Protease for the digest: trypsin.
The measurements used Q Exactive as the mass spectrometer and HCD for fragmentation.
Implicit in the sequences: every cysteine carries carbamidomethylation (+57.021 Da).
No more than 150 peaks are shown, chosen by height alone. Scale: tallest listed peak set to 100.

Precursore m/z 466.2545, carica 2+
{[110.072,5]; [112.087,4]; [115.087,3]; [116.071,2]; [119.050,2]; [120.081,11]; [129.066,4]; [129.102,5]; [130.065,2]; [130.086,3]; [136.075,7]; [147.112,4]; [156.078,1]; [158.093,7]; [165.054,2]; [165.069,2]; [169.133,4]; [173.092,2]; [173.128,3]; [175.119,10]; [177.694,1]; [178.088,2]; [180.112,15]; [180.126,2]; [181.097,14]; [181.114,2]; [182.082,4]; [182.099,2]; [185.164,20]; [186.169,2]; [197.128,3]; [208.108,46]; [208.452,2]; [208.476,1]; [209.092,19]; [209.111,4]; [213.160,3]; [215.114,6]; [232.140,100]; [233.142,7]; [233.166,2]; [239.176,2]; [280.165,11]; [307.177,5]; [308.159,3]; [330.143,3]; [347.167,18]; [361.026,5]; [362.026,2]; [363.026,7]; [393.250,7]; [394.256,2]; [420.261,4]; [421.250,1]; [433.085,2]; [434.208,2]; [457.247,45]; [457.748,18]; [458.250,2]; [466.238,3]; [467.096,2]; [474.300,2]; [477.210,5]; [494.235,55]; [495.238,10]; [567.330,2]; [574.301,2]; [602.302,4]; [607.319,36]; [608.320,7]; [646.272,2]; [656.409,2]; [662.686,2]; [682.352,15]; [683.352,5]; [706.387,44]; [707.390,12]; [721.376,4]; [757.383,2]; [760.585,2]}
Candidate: QPVIFDGR
Confidence: near certain
Could also be: nothing close
Calculated mass: 930.4923 Da; Explained intensity: 77%; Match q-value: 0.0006; Observed mass: 930.494 Da; Order not fixed by the main ion series: Q1-P2
Peak assignments:
y1 175.12
y2 232.14
y3 347.17
y4 494.24
y5 607.32
y6 706.39
b7 757.38
y1-NH3 158.09
y2-NH3 215.11
y3-NH3 330.14
y4-NH3 477.21
b2-H2O 208.11
b2-NH3 209.09
b3-H2O 307.18
b3-NH3 308.16
b4-H2O 420.26
b5-H2O 567.33
b6-H2O 682.35
prec-H2O(2+) 457.25
internal-PV-CO 169.13
internal-VI-CO 185.16
internal-PV 197.13
internal-VI 213.16
R-NH3 immonium 112.09
F immonium 120.08
internal-VI-CO M+1 186.17
y2 M+1 233.14
prec-H2O(2+) M+1 457.75
prec-H2O(2+) M+2 458.25
y4 M+1 495.24
y5 M+1 608.32
b6-H2O M+1 683.35
y6 M+1 707.39